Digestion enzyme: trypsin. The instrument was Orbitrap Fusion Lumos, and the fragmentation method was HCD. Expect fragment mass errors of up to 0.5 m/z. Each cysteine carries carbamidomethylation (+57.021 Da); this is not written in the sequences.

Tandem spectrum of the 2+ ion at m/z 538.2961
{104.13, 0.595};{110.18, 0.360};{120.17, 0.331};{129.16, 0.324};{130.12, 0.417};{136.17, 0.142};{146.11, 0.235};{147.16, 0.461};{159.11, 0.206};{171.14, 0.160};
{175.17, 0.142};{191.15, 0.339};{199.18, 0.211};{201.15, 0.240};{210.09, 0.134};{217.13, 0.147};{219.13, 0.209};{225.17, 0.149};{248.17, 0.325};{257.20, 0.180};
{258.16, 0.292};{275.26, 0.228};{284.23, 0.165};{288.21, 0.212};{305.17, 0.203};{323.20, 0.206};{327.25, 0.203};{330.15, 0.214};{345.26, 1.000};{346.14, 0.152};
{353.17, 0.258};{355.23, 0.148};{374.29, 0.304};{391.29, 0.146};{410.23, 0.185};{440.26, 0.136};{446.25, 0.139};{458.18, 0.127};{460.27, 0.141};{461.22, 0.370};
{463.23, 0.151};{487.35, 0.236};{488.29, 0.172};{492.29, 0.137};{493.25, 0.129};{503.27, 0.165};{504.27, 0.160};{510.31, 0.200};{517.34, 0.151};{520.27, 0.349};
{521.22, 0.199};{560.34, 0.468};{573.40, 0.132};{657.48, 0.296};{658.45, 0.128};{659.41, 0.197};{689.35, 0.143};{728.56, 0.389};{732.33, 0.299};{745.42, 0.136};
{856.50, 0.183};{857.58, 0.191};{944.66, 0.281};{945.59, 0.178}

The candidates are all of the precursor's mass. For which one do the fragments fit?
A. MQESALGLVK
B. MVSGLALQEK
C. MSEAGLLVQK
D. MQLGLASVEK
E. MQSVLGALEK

Select C (MSEAGLLVQK). Matched b and y fragment ions: 2 for A, 4 for B, 9 for C, 3 for D and 5 for E.

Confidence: 0.99
Fragment matches:
- y(1), 147.16
- y(2), 275.26
- y(3), 374.29
- y(4), 487.35
- y(6), 657.48
- y(7), 728.56
- y(8), 857.58
- y(9), 944.66
- b(2), 219.13
- y(1)-H2O, 129.16
- y(1)-NH3, 130.12
- y(2)-H2O, 257.20
- y(2)-NH3, 258.16
- b(2)-H2O, 201.15
- b(3)-H2O, 330.15
- b(5)-H2O, 458.18
- a(2), 191.15
- a(4), 391.29
- y(6) iso1, 658.45
- y(9) iso1, 945.59